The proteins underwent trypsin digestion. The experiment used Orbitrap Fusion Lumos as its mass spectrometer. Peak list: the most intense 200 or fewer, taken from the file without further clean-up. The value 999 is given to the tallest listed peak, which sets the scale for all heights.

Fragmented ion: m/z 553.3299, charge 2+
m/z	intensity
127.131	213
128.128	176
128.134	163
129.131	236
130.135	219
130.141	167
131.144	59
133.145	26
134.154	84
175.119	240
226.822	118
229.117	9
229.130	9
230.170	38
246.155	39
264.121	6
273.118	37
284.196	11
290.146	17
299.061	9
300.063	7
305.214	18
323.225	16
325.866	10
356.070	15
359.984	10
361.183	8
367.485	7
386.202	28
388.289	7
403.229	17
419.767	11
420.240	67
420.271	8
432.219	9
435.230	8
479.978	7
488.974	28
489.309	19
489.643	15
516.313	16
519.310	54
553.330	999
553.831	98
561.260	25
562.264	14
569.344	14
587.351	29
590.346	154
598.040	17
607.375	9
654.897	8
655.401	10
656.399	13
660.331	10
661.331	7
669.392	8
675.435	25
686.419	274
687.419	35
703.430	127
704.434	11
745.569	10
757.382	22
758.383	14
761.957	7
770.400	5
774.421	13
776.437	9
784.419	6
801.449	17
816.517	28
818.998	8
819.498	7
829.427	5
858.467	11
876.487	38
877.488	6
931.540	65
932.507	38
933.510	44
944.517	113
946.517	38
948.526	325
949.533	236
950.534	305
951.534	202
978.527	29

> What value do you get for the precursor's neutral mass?
1104.645 Da, from (m/z − 1.00728) × 2.

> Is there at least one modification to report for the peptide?
Yes. Present: a TMTpro tag on the N-terminus.

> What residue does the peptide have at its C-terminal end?
R, arginine.

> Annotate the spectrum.
- 175.119: y1 +R
- 290.146: y2 +D
- 403.229: y3 +I
- 516.313: y4 +I
- 587.351: y5 +A
- 686.419: y6 +V
- 420.240: b1 +(tmtpro)-D
- 519.310: b2 +V
- 590.346: b3 +A
- 703.430: b4 +I
- 816.517: b5 +I
- 931.540: b6 +D
- 273.118: y2-NH3
- 386.202: y3-NH3
- 569.344: y5-H2O
- 669.392: y6-NH3
- 675.435: a4
- 553.330: prec++
- 229.117: internal-ID
- 284.196: internal-VAI
- 305.214: intact tag
- 127.131: tag reporter
- 128.128: tag reporter
- 128.134: tag reporter
- 129.131: tag reporter
- 130.135: tag reporter
- 130.141: tag reporter
- 131.144: tag reporter
- 133.145: tag reporter
- 134.154: tag reporter
- 553.831: prec++ isotope
- 687.419: y6 isotope
- 704.434: b4 isotope

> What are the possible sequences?
#1 (tmtpro)-DVAIIDR (prob. 0.99)

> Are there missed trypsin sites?
There are none.

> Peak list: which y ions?
y1, y2, y3, y4, y5 and y6.